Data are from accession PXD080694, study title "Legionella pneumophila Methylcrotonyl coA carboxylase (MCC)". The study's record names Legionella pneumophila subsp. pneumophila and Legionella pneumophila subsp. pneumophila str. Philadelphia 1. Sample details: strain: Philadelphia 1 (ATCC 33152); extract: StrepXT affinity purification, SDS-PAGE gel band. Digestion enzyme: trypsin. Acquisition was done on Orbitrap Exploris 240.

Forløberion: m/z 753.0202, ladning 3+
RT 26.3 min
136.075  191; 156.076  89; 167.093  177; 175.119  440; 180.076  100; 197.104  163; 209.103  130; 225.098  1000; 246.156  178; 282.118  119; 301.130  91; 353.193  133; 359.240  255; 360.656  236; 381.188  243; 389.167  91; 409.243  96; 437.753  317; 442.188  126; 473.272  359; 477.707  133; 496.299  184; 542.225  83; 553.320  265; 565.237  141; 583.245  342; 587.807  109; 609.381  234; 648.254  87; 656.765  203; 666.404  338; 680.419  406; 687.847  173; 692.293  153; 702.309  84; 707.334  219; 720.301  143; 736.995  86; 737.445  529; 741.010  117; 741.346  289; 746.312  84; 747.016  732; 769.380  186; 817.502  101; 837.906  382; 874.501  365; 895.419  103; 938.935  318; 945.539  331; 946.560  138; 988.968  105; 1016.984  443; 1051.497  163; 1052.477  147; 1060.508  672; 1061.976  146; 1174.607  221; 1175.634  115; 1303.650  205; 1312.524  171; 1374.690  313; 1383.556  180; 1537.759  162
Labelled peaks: y1 at 175.119, y2 at 246.156, y3 at 359.240, y4 at 496.299, y5 at 609.381, y6 at 680.419, y7 at 874.501, y7++ at 437.753, y8 at 945.539, y8++ at 473.272, y10 at 1174.607, y10++ at 587.807, y11 at 1303.650, y12 at 1374.690, y12++ at 687.847, y13 at 1537.759, y13++ at 769.380, y14++ at 837.906, y15++ at 895.419, y16++ at 938.935, y18++ at 1016.984, y19++ at 1060.508, y19+++ at 707.334, b2 at 225.098, b3 at 282.118, b4 at 381.188, b6 at 583.245, b7 at 720.301, b7++ at 360.656, b8++ at 442.188, b9++ at 477.707, b10++ at 542.225, b12 at 1312.524, b12++ at 656.765, b13 at 1383.556, y19-H2O++ at 1051.497, b6-H2O at 565.237, b12-NH3++ at 648.254, a2 at 197.104, a4 at 353.193, p-H2O+++ at 747.016, internal HY at 301.130, Y immonium at 136.075
Suggested sequence: HSGVSDHYAENDAH[Carbamidomethyl]ALHLAR (prob. 40%); else HSGVSDHYAENDAHALH[Carbamidomethyl]LAR (prob. 30%)